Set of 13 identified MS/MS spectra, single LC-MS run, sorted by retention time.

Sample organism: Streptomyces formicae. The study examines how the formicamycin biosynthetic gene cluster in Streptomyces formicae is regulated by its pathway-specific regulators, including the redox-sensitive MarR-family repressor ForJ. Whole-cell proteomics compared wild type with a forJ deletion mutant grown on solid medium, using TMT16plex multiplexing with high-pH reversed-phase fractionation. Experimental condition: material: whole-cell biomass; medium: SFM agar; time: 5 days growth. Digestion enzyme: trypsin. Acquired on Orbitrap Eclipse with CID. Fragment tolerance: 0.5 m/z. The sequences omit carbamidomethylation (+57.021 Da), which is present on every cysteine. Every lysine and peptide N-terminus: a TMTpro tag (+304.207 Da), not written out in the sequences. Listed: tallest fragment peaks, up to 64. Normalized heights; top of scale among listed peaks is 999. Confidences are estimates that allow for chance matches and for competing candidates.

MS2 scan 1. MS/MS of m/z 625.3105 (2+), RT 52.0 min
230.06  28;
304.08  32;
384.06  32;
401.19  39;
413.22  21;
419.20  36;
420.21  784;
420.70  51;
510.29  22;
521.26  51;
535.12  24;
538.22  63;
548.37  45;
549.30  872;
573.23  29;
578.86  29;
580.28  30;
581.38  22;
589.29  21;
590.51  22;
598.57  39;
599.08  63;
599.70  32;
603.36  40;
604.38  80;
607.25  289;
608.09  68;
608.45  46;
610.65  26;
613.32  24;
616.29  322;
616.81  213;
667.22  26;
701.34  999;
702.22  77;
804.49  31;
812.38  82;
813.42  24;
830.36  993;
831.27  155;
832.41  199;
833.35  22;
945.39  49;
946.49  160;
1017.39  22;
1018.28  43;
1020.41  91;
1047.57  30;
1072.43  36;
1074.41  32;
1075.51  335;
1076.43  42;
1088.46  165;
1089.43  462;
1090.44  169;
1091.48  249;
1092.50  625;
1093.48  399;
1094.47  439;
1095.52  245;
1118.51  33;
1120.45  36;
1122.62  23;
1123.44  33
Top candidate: DEPWNER [0.99]
Interpreted peaks: 304.08 is y2 +ER | 604.38 is y4 +WN | 701.34 is y5 +P | 830.36 is y6 +E | 420.21 is b1 +D | 549.30 is b2 +E | 832.41 is b4 +PW | 946.49 is b5 +N | 1075.51 is b6 +E | 401.19 is y3-NH3 | 812.38 is y6-H2O | 521.26 is a2 | 616.29 is p-H2O 2+ | 702.22 is y5 M+1 | 831.27 is y6 M+1 | 833.35 is b4 M+1 | 1076.43 is b6 M+1

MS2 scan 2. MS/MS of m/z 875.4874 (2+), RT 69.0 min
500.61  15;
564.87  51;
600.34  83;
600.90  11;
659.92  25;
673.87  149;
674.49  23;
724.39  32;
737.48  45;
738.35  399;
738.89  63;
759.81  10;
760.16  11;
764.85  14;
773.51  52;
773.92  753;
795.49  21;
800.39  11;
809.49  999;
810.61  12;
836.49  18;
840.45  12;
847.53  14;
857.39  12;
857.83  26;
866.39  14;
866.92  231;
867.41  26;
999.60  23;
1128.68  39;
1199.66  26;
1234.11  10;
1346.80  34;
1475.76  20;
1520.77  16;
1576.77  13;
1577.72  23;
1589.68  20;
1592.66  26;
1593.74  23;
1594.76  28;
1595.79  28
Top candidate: KVYEAFEAAN [0.99]
Interpreted peaks: 737.48 is b1 +K | 999.60 is b3 +VY | 1128.68 is b4 +E | 1199.66 is b5 +A | 600.34 is b5 2+ | 1346.80 is b6 +F | 673.87 is b6 2+ | 1475.76 is b7 +E | 738.35 is b7 2+ | 773.92 is b8 2+ +A | 809.49 is b9 2+ +A

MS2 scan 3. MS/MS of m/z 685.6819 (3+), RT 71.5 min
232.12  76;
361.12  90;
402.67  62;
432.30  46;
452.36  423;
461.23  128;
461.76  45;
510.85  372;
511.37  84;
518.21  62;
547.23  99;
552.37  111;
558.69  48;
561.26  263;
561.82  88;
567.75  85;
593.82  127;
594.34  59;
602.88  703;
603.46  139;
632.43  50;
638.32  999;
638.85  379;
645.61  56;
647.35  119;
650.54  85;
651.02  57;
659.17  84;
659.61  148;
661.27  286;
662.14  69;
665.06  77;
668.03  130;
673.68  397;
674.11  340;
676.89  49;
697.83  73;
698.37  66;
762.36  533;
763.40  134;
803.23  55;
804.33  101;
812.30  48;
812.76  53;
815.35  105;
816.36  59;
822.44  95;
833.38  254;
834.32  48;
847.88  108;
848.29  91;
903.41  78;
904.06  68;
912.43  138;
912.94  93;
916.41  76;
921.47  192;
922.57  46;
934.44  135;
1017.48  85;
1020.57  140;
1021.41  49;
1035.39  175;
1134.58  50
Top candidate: GMDITVVTTATNDAEGR [0.99]
Interpreted peaks: 232.12 is y2 +GR | 361.12 is y3 +E | 432.30 is y4 +A | 547.23 is y5 +D | 661.27 is y6 +N | 762.36 is y7 +T | 833.38 is y8 +A | 934.44 is y9 +T | 1035.39 is y10 +T | 518.21 is y10 2+ | 1134.58 is y11 +V | 567.75 is y11 2+ | 668.03 is y13 2+ +TV | 822.44 is b5 | 921.47 is b6 +V | 461.23 is b6 2+ | 1020.57 is b7 +V | 510.85 is b7 2+ | 561.26 is b8 2+ +T | 647.35 is b10 2+ +TA | 697.83 is b11 2+ +T | 848.29 is b14 2+ +NDA | 912.43 is b15 2+ +E | 815.35 is y8-H2O | 916.41 is y9-H2O | 1017.48 is y10-H2O | 804.33 is b5-H2O | 552.37 is b8-H2O 2+ | 602.88 is b9-H2O 2+ | 638.32 is b10-H2O 2+ | 662.14 is y6 M+1 | 763.40 is y7 M+1 | 834.32 is y8 M+1 | 922.57 is b6 M+1 | 1021.41 is b7 M+1

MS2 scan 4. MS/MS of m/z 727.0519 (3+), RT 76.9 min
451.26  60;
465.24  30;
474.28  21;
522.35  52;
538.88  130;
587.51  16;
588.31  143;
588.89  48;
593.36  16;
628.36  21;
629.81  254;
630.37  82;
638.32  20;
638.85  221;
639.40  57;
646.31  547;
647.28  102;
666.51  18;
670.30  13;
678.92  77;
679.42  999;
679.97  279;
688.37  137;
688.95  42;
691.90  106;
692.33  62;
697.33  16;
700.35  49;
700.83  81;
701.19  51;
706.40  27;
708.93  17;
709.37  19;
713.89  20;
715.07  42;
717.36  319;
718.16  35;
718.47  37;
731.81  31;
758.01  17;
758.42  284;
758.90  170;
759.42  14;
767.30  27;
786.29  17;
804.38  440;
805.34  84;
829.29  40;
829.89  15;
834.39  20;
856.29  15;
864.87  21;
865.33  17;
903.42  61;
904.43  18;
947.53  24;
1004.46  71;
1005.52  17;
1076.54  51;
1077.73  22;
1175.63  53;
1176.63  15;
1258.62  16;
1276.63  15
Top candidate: LVDDSLEVTVSAPTTDGR [0.90]
Interpreted peaks: 646.31 is y6 | 717.36 is y7 +A | 804.38 is y8 +S | 903.42 is y9 +V | 1004.46 is y10 +T | 834.39 is b5 | 947.53 is b6 +L | 1076.54 is b7 +E | 538.88 is b7 2+ | 1175.63 is b8 +V | 588.31 is b8 2+ | 638.85 is b9 2+ +T | 688.37 is b10 2+ +V | 731.81 is b11 2+ +S | 628.36 is y6-H2O | 700.35 is y7-NH3 | 629.81 is b9-H2O 2+ | 679.42 is b10-H2O 2+ | 758.42 is b12-H2O 2+ | 647.28 is y6 M+1 | 805.34 is y8 M+1 | 904.43 is y9 M+1 | 1005.52 is y10 M+1 | 1077.73 is b7 M+1 | 1176.63 is b8 M+1

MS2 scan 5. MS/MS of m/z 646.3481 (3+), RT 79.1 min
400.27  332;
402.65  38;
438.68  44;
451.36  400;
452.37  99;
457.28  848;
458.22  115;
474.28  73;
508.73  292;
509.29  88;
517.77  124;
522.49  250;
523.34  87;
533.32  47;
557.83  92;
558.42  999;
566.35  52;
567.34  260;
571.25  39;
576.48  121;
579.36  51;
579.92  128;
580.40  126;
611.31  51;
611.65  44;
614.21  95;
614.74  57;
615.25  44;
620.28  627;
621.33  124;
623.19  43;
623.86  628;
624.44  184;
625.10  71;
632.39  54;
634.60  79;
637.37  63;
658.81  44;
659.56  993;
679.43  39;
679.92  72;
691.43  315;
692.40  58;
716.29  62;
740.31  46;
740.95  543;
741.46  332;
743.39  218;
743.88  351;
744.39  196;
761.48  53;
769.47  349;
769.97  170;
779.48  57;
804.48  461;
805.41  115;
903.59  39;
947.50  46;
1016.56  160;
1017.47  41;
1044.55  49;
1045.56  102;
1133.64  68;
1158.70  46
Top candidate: DIDLDASVIAYGPQR [0.99]
Interpreted peaks: 400.27 is y3 +PQR | 457.28 is y4 +G | 620.28 is y5 +Y | 691.43 is y6 +A | 804.48 is y7 +I | 903.59 is y8 +V | 533.32 is b2 +DI | 761.48 is b4 +DL | 947.50 is b6 +DA | 517.77 is b7 2+ +S | 1133.64 is b8 +V | 567.34 is b8 2+ | 623.86 is b9 2+ +I | 659.56 is b10 2+ +A | 740.95 is b11 2+ +Y | 769.47 is b12 2+ +G | 1044.55 is y10-NH3 | 522.49 is y10-H2O 2+ | 579.92 is y11-H2O 2+ | 743.39 is b4-H2O | 1016.56 is b7-H2O | 508.73 is b7-H2O 2+ | 558.42 is b8-H2O 2+ | 458.22 is y4 M+1 | 621.33 is y5 M+1 | 692.40 is y6 M+1 | 805.41 is y7 M+1 | 1017.47 is b7-H2O M+1

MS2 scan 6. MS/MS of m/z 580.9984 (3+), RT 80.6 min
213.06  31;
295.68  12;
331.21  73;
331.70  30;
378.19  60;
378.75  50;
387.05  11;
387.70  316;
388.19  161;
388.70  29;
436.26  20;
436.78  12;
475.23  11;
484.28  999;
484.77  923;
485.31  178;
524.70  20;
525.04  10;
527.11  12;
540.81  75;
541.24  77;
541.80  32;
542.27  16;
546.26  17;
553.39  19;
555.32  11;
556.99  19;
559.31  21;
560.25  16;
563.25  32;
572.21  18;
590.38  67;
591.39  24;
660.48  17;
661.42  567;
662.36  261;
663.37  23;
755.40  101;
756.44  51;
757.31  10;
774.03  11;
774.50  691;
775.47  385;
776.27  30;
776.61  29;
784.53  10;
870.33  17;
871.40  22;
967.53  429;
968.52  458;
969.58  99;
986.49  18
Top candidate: DVAALPDPVGEVVR [0.90]
Interpreted peaks: 559.31 is y5 | 755.40 is y7 +PV | 378.19 is y7 2+ | 967.53 is y9 +PD | 484.28 is y9 2+ | 540.81 is y10 2+ +L | 590.38 is b3 +DVA | 774.50 is b5 +AL | 388.19 is b5 2+ | 871.40 is b6 +P | 968.52 is b7-H2O | 661.42 is b4 or y13 2+ | 591.39 is b3 M+1 | 775.47 is b5 M+1 | 969.58 is b7-H2O M+1

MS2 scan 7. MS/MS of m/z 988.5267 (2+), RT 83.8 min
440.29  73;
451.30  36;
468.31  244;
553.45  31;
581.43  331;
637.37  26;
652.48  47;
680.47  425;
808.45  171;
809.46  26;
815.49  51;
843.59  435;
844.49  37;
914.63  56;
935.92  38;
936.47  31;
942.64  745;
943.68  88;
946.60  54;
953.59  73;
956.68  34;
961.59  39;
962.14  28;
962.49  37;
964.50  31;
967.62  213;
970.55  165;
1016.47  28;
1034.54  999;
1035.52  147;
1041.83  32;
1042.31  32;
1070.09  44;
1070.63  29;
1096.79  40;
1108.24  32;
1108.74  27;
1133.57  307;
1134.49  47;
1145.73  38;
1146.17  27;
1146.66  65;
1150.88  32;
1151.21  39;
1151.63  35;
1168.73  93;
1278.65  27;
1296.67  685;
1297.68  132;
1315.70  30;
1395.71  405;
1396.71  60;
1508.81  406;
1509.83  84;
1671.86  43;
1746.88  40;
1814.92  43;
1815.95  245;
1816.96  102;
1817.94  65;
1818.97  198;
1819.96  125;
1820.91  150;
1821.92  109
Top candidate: YLVYVPEGSMTGISR [0.90]
Interpreted peaks: 808.45 is y8 | 1034.54 is y10 +PE | 1133.57 is y11 +V | 1296.67 is y12 +Y | 1395.71 is y13 +V | 1508.81 is y14 +L | 468.31 is b1 +Y | 581.43 is b2 +L | 680.47 is b3 +V | 843.59 is b4 +Y | 942.64 is b5 +V | 1168.73 is b7 +PE | 1016.47 is y10-H2O | 1278.65 is y12-H2O | 1151.63 is b7-NH3 | 440.29 is a1 | 553.45 is a2 | 652.48 is a3 | 815.49 is a4 | 914.63 is a5 | 809.46 is y8 M+1 | 844.49 is b4 M+1 | 943.68 is b5 M+1 | 1035.52 is y10 M+1 | 1134.49 is y11 M+1 | 1297.68 is y12 M+1 | 1396.71 is y13 M+1 | 1509.83 is y14 M+1

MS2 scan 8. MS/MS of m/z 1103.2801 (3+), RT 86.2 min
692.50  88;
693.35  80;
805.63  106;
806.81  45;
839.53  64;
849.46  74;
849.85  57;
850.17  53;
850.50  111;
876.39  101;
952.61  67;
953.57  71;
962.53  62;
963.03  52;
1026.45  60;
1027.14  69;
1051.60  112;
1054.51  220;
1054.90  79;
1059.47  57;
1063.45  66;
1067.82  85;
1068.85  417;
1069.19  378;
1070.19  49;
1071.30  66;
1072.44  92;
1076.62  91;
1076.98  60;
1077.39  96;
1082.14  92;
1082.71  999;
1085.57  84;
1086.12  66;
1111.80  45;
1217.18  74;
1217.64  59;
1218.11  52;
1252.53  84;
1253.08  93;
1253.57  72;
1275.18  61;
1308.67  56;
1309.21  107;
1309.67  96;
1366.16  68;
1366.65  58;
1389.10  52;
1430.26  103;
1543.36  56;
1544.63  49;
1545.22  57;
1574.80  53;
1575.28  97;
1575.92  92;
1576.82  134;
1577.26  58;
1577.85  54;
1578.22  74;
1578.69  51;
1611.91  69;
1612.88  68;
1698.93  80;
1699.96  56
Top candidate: IDLDDKQFNPQQM(+15.99)SAFILQK [0.90]
Interpreted peaks: 692.50 is y3 +LQK | 805.63 is y4 +I | 952.61 is y5 +F | 876.39 is b5 | 1252.53 is b16 2+ | 806.81 is y4 M+1

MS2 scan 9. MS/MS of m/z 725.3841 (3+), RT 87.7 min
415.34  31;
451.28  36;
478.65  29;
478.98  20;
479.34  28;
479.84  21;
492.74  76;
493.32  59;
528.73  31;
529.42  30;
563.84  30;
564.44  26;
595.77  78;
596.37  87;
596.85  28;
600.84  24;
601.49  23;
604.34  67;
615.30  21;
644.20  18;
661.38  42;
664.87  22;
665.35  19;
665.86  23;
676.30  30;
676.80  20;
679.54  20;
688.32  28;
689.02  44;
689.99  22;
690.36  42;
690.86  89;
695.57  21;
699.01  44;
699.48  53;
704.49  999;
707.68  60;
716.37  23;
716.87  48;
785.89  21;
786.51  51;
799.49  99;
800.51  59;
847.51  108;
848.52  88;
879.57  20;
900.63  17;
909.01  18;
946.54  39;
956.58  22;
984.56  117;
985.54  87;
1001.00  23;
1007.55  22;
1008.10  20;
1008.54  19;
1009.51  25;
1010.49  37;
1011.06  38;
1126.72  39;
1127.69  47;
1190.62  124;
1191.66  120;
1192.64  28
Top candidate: LGEGWHPFM(+15.99)PTLEALR [0.99]
Interpreted peaks: 601.49 is y5 | 799.49 is y7 +PT | 946.54 is y8 +M(+15.99) | 1190.62 is y10 +PF | 785.89 is y13 2+ +GWH | 604.34 is b3 +LGE | 661.38 is b4 +G | 847.51 is b5 +W | 984.56 is b6 +H | 688.32 is b9 2+ +PFM(+15.99) | 800.51 is y7 M+1 | 985.54 is b6 M+1

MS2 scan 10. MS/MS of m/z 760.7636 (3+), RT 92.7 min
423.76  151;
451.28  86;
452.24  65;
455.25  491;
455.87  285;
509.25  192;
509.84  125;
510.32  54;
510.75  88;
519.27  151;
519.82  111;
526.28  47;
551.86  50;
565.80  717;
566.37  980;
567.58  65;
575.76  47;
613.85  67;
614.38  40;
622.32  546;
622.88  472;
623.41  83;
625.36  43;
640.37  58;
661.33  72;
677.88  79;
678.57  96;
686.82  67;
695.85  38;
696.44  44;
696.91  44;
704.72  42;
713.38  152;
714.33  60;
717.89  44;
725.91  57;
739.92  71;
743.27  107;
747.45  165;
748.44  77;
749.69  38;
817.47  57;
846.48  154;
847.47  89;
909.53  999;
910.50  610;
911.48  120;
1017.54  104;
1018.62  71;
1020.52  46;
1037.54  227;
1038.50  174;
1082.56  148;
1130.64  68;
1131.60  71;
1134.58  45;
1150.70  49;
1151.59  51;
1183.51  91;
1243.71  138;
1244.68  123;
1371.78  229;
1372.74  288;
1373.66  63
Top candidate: DIDVVGNLLQPVM(+15.99)DK [0.99]
Interpreted peaks: 451.28 is y1 +K | 566.37 is y2 +D | 713.38 is y3 +M(+15.99) | 909.53 is y5 +PV | 455.25 is y5 2+ | 1037.54 is y6 +Q | 519.27 is y6 2+ | 1150.70 is y7 +L | 575.76 is y7 2+ | 717.89 is y10 2+ +GNL | 747.45 is b4 | 846.48 is b5 +V | 423.76 is b5 2+ | 1017.54 is b7 +GN | 509.25 is b7 2+ | 1130.64 is b8 +L | 565.80 is b8 2+ | 1243.71 is b9 +L | 622.32 is b9 2+ | 1371.78 is b10 +Q | 696.44 is y3-NH3 | 1020.52 is y6-NH3 | 725.91 is b11-H2O 2+ | 714.33 is y3 M+1 | 748.44 is b4 M+1 | 847.47 is b5 M+1 | 910.50 is y5 M+1 | 1018.62 is b7 M+1 | 1038.50 is y6 M+1 | 1244.68 is b9 M+1

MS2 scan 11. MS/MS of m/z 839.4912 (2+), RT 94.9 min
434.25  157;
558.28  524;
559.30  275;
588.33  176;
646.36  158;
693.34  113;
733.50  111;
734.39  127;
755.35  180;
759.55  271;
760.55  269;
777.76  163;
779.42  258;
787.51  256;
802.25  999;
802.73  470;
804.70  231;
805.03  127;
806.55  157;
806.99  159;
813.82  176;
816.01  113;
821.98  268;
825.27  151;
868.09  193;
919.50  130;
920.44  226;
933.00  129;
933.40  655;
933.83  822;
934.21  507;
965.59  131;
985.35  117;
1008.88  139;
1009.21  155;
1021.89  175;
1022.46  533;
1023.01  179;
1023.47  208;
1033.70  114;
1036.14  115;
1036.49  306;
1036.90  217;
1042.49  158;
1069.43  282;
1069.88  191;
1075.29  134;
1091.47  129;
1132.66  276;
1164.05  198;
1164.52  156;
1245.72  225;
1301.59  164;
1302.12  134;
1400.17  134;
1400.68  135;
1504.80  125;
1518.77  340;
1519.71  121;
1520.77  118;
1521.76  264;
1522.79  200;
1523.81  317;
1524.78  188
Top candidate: EIVLPELLYER [0.90]
Interpreted peaks: 693.34 is y5 | 919.50 is y7 +PE | 434.25 is b1 +E | 646.36 is b3 +IV | 759.55 is b4 +L

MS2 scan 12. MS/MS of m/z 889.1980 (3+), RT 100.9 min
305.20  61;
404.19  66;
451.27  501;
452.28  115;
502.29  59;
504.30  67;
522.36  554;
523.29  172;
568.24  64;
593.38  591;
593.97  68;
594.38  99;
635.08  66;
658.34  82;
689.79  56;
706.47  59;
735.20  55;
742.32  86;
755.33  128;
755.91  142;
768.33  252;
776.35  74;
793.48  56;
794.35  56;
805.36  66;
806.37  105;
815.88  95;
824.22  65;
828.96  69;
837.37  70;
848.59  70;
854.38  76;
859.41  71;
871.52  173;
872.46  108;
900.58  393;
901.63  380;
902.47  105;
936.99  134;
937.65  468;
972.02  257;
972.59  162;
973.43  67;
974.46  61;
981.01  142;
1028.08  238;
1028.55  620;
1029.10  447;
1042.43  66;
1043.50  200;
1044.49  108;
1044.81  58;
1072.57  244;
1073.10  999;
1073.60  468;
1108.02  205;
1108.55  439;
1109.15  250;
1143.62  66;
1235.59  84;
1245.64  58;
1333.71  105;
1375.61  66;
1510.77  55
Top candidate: VVAGIGVPQVTAIYEASLAAK [0.90]
Interpreted peaks: 451.27 is y1 +K | 522.36 is y2 +A | 593.38 is y3 +A | 706.47 is y4 +L | 793.48 is y5 +S | 404.19 is b1 +V | 900.58 is b7 | 755.91 is b13 2+ | 936.99 is b16 2+ +YEA | 981.01 is b17 2+ +S | 1073.10 is b19 2+ +LA | 1108.55 is b20 2+ +A | 504.30 is y2-H2O | 1028.08 is b18-H2O 2+ | 972.02 is b17-H2O 2+ or b17-NH3 2+ | 452.28 is y1 M+1 | 523.29 is y2 M+1

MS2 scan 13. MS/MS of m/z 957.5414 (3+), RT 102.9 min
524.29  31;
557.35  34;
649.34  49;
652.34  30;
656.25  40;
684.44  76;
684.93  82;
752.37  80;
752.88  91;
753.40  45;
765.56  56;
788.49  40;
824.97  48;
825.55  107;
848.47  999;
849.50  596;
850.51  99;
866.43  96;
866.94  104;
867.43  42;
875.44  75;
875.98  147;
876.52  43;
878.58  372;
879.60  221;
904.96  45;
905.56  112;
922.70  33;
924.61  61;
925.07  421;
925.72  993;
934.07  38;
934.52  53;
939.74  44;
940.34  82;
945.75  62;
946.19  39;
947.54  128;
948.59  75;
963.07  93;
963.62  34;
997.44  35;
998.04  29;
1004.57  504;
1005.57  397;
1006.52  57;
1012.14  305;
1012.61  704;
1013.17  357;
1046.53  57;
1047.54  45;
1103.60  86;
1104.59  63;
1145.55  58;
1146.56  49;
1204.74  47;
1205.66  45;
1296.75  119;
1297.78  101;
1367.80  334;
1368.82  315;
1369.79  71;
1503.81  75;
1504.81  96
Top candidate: ISFLLPTGYAPTTTVGVPVQTFTR [0.99]
Interpreted peaks: 524.29 is y4 | 848.47 is y7 +PVQ | 947.54 is y8 +V | 1004.57 is y9 +G | 1103.60 is y10 +V | 1204.74 is y11 +T | 1503.81 is y14 +PTT | 752.88 is y14 2+ | 765.56 is b4 | 878.58 is b5 +L | 1296.75 is b9 | 1367.80 is b10 +A | 934.07 is b15 2+ | 1012.14 is b17 2+ +GV | 824.97 is b13-H2O 2+ | 925.07 is b15-H2O 2+ | 875.98 is b14-H2O 2+ or b14-NH3 2+ | 849.50 is y7 M+1 | 879.60 is b5 M+1 | 1005.57 is y9 M+1 | 1104.59 is y10 M+1 | 1297.78 is b9 M+1 | 1368.82 is b10 M+1